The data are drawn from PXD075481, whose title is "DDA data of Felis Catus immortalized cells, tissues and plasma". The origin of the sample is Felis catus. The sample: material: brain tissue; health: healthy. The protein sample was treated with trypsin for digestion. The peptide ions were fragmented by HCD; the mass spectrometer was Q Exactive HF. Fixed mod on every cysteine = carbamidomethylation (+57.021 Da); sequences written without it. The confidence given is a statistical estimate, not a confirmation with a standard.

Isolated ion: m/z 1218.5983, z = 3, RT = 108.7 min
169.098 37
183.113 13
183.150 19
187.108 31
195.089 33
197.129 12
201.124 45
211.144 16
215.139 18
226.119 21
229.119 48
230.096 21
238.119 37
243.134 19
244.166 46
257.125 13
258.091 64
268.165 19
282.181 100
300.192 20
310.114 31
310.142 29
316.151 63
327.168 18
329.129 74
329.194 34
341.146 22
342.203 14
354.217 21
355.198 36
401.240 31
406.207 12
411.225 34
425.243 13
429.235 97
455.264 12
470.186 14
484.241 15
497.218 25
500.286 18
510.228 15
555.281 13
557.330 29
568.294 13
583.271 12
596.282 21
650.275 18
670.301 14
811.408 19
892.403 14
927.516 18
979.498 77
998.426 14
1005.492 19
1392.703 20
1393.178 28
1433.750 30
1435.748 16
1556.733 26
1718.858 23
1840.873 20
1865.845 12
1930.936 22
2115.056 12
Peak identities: 244.166 y2; 500.286 y4; 1718.858 y14; 1930.936 y16; 2115.056 y18; 1556.733 y28^2; 201.124 b2; 300.192 b3; 429.235 b4; 354.217 y3-18; 355.198 y3-17; 183.113 b2-18; 282.181 b3-18; 411.225 b4-18; 401.240 a4; 268.165 internal-PAV; 316.151 internal-SVE; 329.129 internal-PCA; 342.203 internal-VEI; 484.241 internal-PAVSE; 497.218 internal-PCAPA; 555.281 internal-PAVSEA
Likeliest peptide: LSVEIPCAPAVSEADLAPDERADVQMEFIQQPK
Posterior probability: 90%
Monoisotopic mass: 3652.7753 Da
Explained intensity: 44%
Bond coverage: 9 of 32
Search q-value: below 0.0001